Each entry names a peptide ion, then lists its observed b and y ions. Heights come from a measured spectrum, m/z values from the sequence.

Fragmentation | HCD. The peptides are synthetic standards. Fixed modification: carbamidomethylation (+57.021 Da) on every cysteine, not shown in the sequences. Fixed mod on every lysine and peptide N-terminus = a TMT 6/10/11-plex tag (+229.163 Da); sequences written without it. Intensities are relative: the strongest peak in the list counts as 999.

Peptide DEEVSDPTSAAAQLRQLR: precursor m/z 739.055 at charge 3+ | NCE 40
175.119; 370 y1
288.203; 50 y2
343.227; 10 y5^2
345.197; 240 b1
416.262; 90 y3
442.775; 20 y7^2
474.240; 230 b2
478.293; 30 y8^2
513.812; 30 y9^2
557.328; 50 y10^2
572.363; 10 y4
603.282; 559 b3
607.852; 30 y11^2
656.378; 999 y12^2
702.351; 180 b4
713.892; 10 y13^2
757.408; 10 y14^2
789.383; 90 b5
806.942; 20 y15^2
813.505; 10 y6
871.463; 10 y16^2
884.542; 10 y7
904.410; 559 b6
935.984; 20 y17^2
955.580; 10 y8
1026.617; 10 y9
1113.649; 10 y10
1214.696; 10 y11
1311.749; 30 y12

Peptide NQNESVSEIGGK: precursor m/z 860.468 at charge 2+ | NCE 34
344.213; 609 b1
376.276; 300 y1
433.297; 330 y2
472.272; 350 b2
490.319; 999 y3
586.315; 250 b3
603.403; 490 y4
715.357; 350 b4
732.445; 140 y5
802.389; 320 b5
819.477; 500 y6
901.458; 230 b6
918.546; 120 y7
988.490; 120 b7
1005.578; 240 y8
1117.532; 270 b8
1134.620; 90 y9
1230.616; 130 b9
1248.663; 90 y10
1287.638; 40 b10
1344.659; 40 b11
1376.722; 40 y11

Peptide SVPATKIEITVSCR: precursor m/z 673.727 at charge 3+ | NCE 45
175.119; 390 y1
317.202; 999 b1
335.150; 80 y2
416.271; 480 b2
422.182; 100 y3
513.323; 20 b3
521.250; 60 y4
521.837; 230 b6^2
578.379; 100 b7^2
584.361; 100 b4
622.298; 110 y5
642.900; 260 b8^2
667.887; 20 y9^2
685.408; 60 b5
699.442; 50 b9^2
718.411; 30 y10^2
735.382; 190 y6
749.966; 20 b10^2
802.456; 100 y12^2
851.990; 20 y13^2
864.424; 160 y7
977.508; 140 y8
1334.766; 20 y9
1603.904; 20 y12

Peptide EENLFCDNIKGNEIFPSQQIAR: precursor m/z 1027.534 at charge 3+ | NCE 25
175.119; 90 y1
246.156; 30 y2
359.213; 70 b1
488.255; 100 b2
602.298; 40 b3
715.382; 90 b4
799.442; 300 y7
858.983; 130 y13^2
861.450; 350 b10^2
862.451; 60 b5
889.961; 80 b11^2
915.525; 30 y14^2
946.510; 230 y8
946.982; 90 b12^2
972.547; 999 y15^2
1011.504; 300 b13^2
1059.595; 170 y9
1068.046; 380 b14^2
1110.076; 60 y17^2
1137.508; 519 b7
1141.580; 529 b15^2
1183.610; 160 y18^2
1240.152; 50 y19^2
1251.551; 50 b8
1297.173; 100 y20^2
1297.652; 190 b18^2
1302.680; 50 y11
1359.702; 150 y12
1361.695; 120 y21^2
1453.742; 100 b21^2

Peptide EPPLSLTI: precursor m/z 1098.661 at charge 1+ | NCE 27
359.213; 210 b1
456.266; 60 b2
643.403; 20 y6
666.402; 130 b4
740.455; 999 y7
753.434; 130 b5
866.518; 170 b6
967.566; 110 b7

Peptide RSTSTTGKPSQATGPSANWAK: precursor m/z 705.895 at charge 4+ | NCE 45
193.639; 20 b1^2
317.200; 20 y3^2
376.276; 679 y1
386.271; 70 b1
426.591; 60 b8^3
432.243; 10 b6^2
447.313; 999 y2
458.942; 10 b9^3
460.754; 10 b7^2
487.952; 70 b10^3
530.639; 190 b11^3
554.318; 100 b12^3
588.000; 30 b13^3
607.007; 50 b14^3
633.392; 270 y3
639.383; 340 b8^2
653.367; 10 y15^3
661.383; 20 b4
668.369; 20 b16^3
731.425; 140 b10^2
747.435; 180 y4
795.454; 260 b11^2
818.472; 80 y5
830.973; 130 b12^2
863.478; 20 b6
881.497; 70 b13^2
905.504; 60 y6
910.007; 130 b14^2
920.500; 80 b7
958.534; 20 b15^2
1002.050; 30 b16^2
1002.557; 50 y7
1059.578; 30 y8
1094.590; 40 b18^2
1277.758; 30 b8

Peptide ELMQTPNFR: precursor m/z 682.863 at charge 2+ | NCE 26
175.119; 420 y1
322.187; 569 y2
359.213; 749 b1
472.297; 509 b2
533.283; 320 y4
603.337; 380 b3
634.331; 140 y5
731.396; 380 b4
762.389; 250 y6
832.444; 999 b5
893.430; 340 y7
1006.514; 649 y8
1043.539; 240 b7
1190.608; 270 b8

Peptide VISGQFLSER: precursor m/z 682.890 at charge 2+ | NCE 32
175.119; 529 y1
304.162; 30 y2
329.239; 659 b1
391.194; 70 y3
442.323; 320 b2
504.278; 50 y4
529.355; 140 b3
586.376; 90 b4
714.435; 500 b5
779.405; 40 y6
836.426; 200 y7
861.503; 519 b6
923.458; 569 y8
974.587; 310 b7
1036.542; 999 y9
1061.619; 150 b8
1190.662; 290 b9

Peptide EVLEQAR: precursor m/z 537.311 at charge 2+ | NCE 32
175.119; 979 y1
246.156; 90 y2
359.213; 450 b1
374.215; 529 y3
458.281; 420 b2
503.257; 70 y4
571.365; 639 b3
616.341; 230 y5
700.408; 999 b4
715.410; 440 y6
828.466; 629 b5
899.504; 400 b6

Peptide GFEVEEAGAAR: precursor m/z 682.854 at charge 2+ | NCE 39
175.119; 999 y1
246.156; 90 y2
287.192; 400 b1
317.193; 70 y3
374.215; 120 y4
434.260; 290 b2
445.252; 470 y5
563.303; 959 b3
574.294; 230 y6
662.371; 509 b4
703.337; 70 y7
791.414; 559 b5
802.405; 180 y8
920.456; 360 b6
931.448; 60 y9
991.493; 100 b7
1048.515; 180 b8
1078.516; 40 y10
1119.552; 40 b9